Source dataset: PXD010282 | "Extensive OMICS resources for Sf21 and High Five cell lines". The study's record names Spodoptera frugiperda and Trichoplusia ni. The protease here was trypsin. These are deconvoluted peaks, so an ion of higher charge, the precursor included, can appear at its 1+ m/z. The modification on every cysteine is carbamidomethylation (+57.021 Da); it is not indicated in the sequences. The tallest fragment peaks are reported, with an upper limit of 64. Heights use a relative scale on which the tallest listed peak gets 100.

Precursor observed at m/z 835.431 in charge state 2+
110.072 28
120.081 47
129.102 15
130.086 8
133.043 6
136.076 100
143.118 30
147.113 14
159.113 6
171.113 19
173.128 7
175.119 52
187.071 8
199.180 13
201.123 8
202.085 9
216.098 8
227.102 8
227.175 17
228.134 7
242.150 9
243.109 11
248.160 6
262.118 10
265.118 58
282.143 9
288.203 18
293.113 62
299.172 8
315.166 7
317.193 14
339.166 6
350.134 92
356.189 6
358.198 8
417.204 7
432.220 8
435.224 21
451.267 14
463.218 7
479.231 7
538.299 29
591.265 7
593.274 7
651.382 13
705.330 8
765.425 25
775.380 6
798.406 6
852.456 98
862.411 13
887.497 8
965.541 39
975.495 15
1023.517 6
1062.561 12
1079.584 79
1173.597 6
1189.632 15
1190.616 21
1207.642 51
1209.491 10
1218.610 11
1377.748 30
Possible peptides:
  YEGLQNLSNLSYLR (confidence 0.99)
Modifications: none
Calculated monoisotopic mass: 1668.8471 Da
Share of listed intensity explained: 73%
Backbone bonds with an ion: 12 of 13
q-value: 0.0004
Species: Spodoptera frugiperda
Precursor neutral mass: 1668.847 Da
Residues whose order the peaks leave open: Y1-E2
Fragment annotation:
110.072 28 ?
120.081 47 ?
129.102 15 ?
130.086 8 ?
133.043 6 ?
136.076 100 immonium Y
143.118 30 int. GL-CO
147.113 14 ?
159.113 6 ?
171.113 19 int. GL
173.128 7 int. LS-CO
175.119 52 y1
187.071 8 int. EG
199.180 13 ?
201.123 8 int. LS
202.085 9 ?
216.098 8 ?
227.102 8 ?
227.175 17 ?
228.134 7 int. NL
242.150 9 int. LQ
243.109 11 int. QN
248.160 6 ?
262.118 10 ?
265.118 58 a2
282.143 9 ?
288.203 18 y2
293.113 62 b2
299.172 8 int. GLQ
315.166 7 int. NLS
317.193 14 ?
339.166 6 ?
350.134 92 b3
356.189 6 ?
358.198 8 ?
417.204 7 ?
432.220 8 ?
435.224 21 a4
451.267 14 y3
463.218 7 b4
479.231 7 ?
538.299 29 y4
591.265 7 ?
593.274 7 ?
651.382 13 y5
705.330 8 ?
765.425 25 y6
775.380 6 ?
798.406 6 ?
852.456 98 y7
862.411 13 ?
887.497 8 ?
965.541 39 y8
975.495 15 ?
1023.517 6 ?
1062.561 12 y9-NH3
1079.584 79 y9
1173.597 6 ?
1189.632 15 y10-H2O
1190.616 21 y10-NH3
1207.642 51 y10
1209.491 10 ?
1218.610 11 ?
1377.748 30 y12